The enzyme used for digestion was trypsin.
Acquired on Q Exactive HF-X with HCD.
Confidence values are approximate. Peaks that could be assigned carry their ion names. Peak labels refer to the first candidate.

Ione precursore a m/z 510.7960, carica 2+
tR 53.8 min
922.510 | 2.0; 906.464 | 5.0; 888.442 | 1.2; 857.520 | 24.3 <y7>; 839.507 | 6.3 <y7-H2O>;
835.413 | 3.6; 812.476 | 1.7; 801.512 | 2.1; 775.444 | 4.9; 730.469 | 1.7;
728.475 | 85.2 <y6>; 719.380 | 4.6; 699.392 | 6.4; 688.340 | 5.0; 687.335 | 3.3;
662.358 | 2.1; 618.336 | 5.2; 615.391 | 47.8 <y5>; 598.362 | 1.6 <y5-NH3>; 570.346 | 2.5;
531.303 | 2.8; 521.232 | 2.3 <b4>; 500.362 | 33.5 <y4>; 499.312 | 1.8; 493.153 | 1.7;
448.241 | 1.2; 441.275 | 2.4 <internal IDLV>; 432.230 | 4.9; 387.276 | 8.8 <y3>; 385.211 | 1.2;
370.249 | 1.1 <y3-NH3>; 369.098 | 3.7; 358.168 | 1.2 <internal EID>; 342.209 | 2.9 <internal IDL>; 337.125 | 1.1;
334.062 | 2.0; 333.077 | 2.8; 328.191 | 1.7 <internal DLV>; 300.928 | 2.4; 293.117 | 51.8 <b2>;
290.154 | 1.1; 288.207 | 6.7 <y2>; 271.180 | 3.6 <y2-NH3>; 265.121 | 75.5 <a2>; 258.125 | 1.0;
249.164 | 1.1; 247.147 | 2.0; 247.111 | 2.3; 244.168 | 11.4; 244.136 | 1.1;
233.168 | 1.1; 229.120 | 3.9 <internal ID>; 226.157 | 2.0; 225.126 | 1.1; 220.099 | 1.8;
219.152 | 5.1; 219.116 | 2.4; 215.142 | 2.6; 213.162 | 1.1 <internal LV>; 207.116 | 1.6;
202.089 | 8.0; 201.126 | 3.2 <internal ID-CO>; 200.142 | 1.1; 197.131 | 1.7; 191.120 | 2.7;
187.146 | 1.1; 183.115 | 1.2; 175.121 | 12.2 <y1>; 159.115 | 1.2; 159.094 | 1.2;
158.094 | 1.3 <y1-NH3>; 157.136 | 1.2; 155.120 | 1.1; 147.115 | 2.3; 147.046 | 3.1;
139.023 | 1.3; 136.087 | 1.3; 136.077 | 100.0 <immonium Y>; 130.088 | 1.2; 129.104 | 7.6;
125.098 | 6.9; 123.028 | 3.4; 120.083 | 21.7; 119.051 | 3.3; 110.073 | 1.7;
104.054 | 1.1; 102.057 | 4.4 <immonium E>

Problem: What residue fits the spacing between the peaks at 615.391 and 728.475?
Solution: gap=113.084; residue=leucine or isoleucine (L/I); residue mass=113.084

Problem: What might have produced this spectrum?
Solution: YEIDLVLR (confidence 99%)

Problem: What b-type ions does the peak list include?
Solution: b2 and b4.